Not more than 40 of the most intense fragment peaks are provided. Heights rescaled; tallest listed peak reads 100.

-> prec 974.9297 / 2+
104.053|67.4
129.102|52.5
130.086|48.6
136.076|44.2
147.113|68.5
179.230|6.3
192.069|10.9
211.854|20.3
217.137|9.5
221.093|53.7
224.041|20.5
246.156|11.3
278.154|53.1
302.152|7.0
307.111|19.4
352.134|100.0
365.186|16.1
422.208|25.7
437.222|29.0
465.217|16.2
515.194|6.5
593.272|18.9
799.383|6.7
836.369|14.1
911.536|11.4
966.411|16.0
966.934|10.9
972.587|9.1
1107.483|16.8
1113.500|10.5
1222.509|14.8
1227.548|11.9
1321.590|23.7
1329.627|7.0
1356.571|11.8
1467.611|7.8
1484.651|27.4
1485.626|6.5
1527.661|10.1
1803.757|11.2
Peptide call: YGMIYVDRDNEGNGSMK (confidence 99%)
Mods: none | Formula: C81H125N23O29S2 | Matched intensity: 81% | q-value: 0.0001 | Protein: Aryl-phospho-beta-D-glucosidase BglA (bglA, P42973) | Residues: 442-458 | Stretches of unproven order: Y1-G2, R8-D9, G12-N13
Peak assignments: 104.053: imm(M) | 129.102: y1-H2O | 130.086: y1-NH3 | 136.076: imm(Y) | 147.113: y1 | 221.093: b2 | 278.154: y2 | 302.152: int. GMI | 352.134: b3 | 365.186: y3 | 422.208: y4 | 437.222: a4 | 465.217: b4 | 593.272: y6 | 836.369: y8 | 966.411: parent-NH3++ | 1107.483: y10 | 1113.500: b9 | 1222.509: y11 | 1227.548: b10 | 1321.590: y12 | 1467.611: y13-NH3 | 1484.651: y13 | 1527.661: b13

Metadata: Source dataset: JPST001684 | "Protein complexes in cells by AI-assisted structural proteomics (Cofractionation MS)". Taxonomy: Bacillus subtilis subsp. subtilis str. 168. Sample conditions: strain: 168. The proteins underwent trypsin digestion. Measured on Q Exactive.